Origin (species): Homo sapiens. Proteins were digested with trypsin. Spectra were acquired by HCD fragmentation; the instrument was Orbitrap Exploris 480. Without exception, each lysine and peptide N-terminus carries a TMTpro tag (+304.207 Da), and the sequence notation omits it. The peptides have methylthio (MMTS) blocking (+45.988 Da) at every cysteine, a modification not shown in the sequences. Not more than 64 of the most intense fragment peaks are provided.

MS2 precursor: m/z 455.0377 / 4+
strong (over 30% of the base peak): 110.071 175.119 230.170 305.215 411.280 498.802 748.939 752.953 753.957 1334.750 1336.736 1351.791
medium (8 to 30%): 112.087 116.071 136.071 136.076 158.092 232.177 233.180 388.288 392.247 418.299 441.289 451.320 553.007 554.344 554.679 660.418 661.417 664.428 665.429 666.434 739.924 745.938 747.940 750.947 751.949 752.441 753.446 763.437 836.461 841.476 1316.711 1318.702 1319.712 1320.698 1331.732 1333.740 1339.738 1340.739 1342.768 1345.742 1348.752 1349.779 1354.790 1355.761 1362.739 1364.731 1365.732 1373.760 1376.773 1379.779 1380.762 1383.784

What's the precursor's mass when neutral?
M = (m/z − 1.00728) × 4 = 1816.122 Da.

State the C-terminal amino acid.
Arginine, i.e. R.

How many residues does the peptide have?
8 amino acid residues.

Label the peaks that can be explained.
175.12 is y1+, 411.28 is y4++, 392.25 is b1+, 441.29 is b3++, 498.80 is b4++, 158.09 is y1-NH3+, 112.09 is R-NH3 immonium, 305.22 is intact tag

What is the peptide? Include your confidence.
  SGKDLTKR (high, 90%)

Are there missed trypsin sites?
The chain stayed uncut after K3 and K7, which makes 2.